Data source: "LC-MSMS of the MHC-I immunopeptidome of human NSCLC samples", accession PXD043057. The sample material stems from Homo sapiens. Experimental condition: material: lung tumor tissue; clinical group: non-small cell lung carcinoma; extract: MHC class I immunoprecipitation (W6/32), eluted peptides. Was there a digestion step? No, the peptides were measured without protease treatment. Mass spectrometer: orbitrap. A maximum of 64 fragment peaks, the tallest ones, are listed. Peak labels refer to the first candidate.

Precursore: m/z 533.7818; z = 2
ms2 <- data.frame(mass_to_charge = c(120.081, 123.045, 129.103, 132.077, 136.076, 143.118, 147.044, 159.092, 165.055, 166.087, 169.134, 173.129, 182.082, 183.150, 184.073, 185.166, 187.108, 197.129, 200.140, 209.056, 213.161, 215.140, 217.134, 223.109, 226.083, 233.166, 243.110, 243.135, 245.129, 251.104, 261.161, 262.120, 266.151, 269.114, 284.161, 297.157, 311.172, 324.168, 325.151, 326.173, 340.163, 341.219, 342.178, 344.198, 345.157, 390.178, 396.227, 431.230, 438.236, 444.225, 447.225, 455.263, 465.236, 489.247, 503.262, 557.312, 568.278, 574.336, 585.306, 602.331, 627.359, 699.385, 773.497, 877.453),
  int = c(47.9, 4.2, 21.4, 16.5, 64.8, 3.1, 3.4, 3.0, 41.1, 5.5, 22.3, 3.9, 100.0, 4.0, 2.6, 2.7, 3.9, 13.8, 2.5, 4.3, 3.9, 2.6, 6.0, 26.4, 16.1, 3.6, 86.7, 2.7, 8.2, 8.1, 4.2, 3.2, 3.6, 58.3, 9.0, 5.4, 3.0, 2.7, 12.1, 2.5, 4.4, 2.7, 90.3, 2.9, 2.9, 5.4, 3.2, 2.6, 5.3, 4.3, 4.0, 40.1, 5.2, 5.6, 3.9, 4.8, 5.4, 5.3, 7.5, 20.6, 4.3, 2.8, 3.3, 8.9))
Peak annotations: y1 = 182.082 | b3 = 342.178 | b2 = 243.110 | immonium Y = 136.076 | y2 = 269.114 | immonium F = 120.081 | b4 = 455.263 | int. PV-28 = 169.134 | b5 = 602.331 | b2-17 = 226.083 | int. PV = 197.129 | b3-17 = 325.151 | int. PVS = 284.161 | int. FP = 245.129 | y2-18 = 251.104 | b5-17 = 585.306 | int. FP-28 = 217.134 | b4-17 = 438.236 | a5 = 574.336 | y4 = 465.236 | int. IF = 261.161 | y4-18 = 447.225 | int. VI = 213.161 | int. VS = 187.108 | int. PVS-18 = 266.151 | int. IF-28 = 233.166 | int. FPV = 344.198 | b6 = 699.385 | b3-18 = 324.168 | int. QVI = 341.219 | int. VI-28 = 185.166 | int. FPVS = 431.230
Sequence: NQVIFPVSY
Certainty: confident
Mods: none | Chemical formula: C51H75N11O14 | Error: -0.4 ppm | Matched intensity: 75% | Cleavages seen: 7 of 8 | Measured neutral mass: 1065.549 Da | Order taken from the database: N1-Q2